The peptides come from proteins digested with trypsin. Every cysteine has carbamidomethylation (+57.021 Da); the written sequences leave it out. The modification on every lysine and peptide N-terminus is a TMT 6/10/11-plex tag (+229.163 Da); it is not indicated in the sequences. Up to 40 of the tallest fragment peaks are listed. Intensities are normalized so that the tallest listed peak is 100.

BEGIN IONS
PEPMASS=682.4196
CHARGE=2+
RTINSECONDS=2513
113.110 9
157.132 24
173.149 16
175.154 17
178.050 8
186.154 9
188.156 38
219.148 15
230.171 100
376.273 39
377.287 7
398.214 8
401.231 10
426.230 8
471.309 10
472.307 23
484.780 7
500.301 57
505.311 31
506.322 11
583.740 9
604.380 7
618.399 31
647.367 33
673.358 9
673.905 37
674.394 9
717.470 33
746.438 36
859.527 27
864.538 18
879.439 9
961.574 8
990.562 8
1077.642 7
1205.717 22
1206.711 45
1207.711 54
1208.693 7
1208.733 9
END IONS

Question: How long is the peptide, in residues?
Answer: It contains 8 residues.

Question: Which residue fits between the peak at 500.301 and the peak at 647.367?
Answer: Delta = 147.066; match: phenylalanine (F) (residue mass 147.068).

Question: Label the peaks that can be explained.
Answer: 376.273 -> y1 +K, 505.311 -> y2 +E, 618.399 -> y3 +L, 717.470 -> y4 +V, 864.538 -> y5 +F, 1077.642 -> y7 +NV, 401.231 -> b2 +GN, 500.301 -> b3 +V, 647.367 -> b4 +F, 746.438 -> b5 +V, 859.527 -> b6 +L, 472.307 -> a3, 673.905 -> p-NH3^2, 230.171 -> tag ion

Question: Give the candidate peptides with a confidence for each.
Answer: {"GNVFVLEK": "almost certain"}